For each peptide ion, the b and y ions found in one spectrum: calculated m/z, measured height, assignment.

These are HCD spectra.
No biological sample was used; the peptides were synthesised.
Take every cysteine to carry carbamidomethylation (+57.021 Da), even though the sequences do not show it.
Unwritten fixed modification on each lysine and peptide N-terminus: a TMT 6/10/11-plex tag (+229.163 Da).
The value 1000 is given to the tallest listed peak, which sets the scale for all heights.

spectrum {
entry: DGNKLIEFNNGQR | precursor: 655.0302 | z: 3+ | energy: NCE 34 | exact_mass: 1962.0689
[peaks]
175.119,1000 <y1>
303.178,60 <y2>
345.197,530 <b1>
360.199,120 <y3>
402.219,90 <b2>
437.263,540 <b4²⁺>
474.242,120 <y4>
493.805,970 <b5²⁺>
516.262,130 <b3>
550.347,650 <b6²⁺>
588.285,150 <y5>
614.869,890 <b7²⁺>
688.403,260 <b8²⁺>
735.353,400 <y6>
745.424,320 <b9²⁺>
781.436,80 <y11²⁺>
802.446,160 <b10²⁺>
809.947,360 <y12²⁺>
830.957,90 <b11²⁺>
864.396,290 <y7>
894.986,420 <b12²⁺>
977.480,220 <y8>
}

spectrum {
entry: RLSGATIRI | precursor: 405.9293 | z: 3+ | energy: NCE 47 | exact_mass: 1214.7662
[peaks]
132.102,133 <y1>
193.639,687 <b1²⁺>
250.181,120 <b2²⁺>
288.203,1000 <y2>
293.697,36 <b3²⁺>
322.208,506 <b4²⁺>
357.727,446 <b5²⁺>
401.287,301 <y3>
408.250,374 <b6²⁺>
502.335,325 <y4>
573.372,96 <y5>
630.393,301 <y6>
643.409,145 <b4>
714.446,145 <b5>
717.425,518 <y7>
815.494,72 <b6>
830.509,60 <y8>
}

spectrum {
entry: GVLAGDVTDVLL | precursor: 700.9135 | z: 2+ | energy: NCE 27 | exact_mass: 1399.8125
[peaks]
132.102,25 <y1>
245.186,443 <y2>
344.254,25 <y3>
386.260,63 <b2>
499.344,152 <b3>
570.381,114 <b4>
627.403,38 <b5>
742.430,658 <b6>
841.498,304 <b7>
942.546,101 <b8>
1057.573,1000 <b9>
1156.641,595 <b10>
}

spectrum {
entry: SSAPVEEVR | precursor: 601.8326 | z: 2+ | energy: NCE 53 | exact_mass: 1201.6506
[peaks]
175.119,1000 <y1>
274.187,590 <y2>
317.202,250 <b1>
403.230,100 <y3>
404.234,530 <b2>
475.271,910 <b3>
532.273,20 <y4>
572.324,100 <b4>
631.341,10 <y5>
671.393,110 <b5>
728.394,30 <y6>
799.431,10 <y7>
800.435,60 <b6>
}

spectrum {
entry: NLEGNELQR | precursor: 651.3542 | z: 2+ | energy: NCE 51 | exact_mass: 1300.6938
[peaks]
175.119,840 <y1>
303.178,130 <y2>
344.213,1000 <b1>
416.262,160 <y3>
457.297,430 <b2>
545.304,30 <y4>
586.340,340 <b3>
643.361,260 <b4>
659.347,10 <y5>
716.369,80 <y6>
757.404,250 <b5>
845.411,20 <y7>
886.447,50 <b6>
}

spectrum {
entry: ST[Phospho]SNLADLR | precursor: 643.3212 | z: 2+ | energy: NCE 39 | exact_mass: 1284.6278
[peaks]
175.119,180 <y1>
288.203,1000 <y2>
317.202,50 <b1>
403.230,10 <y3>
498.216,10 <b2>
699.291,20 <b4>
788.426,40 <y7>
998.439,20 <b7>
}